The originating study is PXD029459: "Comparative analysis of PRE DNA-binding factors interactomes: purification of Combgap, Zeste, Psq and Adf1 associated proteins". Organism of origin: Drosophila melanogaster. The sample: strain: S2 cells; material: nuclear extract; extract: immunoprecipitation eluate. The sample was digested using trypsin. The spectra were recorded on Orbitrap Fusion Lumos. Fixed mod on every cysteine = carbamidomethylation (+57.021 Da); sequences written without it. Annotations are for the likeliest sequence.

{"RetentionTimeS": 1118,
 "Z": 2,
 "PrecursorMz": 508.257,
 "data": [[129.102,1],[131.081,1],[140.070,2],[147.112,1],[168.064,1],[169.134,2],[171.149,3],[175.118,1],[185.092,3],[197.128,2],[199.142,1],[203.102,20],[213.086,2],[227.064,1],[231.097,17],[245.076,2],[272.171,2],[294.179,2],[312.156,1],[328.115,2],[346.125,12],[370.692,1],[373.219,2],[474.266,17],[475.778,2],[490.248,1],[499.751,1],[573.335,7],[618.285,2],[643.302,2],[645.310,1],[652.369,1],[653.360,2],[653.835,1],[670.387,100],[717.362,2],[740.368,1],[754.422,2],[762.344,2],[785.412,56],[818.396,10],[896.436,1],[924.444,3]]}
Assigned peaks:
169.134 → int(PV-CO)
175.118 → y1
197.128 → int(PV)
203.102 → a2
213.086 → b2-H2O
227.064 → int(ED-H2O)
231.097 → b2
245.076 → int(ED)
272.171 → y2
312.156 → int(DPV)
328.115 → b3-H2O
346.125 → b3
373.219 → y3
474.266 → y4
573.335 → y5
653.360 → y6-NH3
670.387 → y6
785.412 → y7
Match: TEDPVTTPR (very strong, 99%)
Mods: none
Elemental formula: C42H70N12O17
Backbone bonds with an ion: 7 of 8
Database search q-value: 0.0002
Protein match: Protein ref(2)P (ref(2)P, P14199)
Taxon: Drosophila melanogaster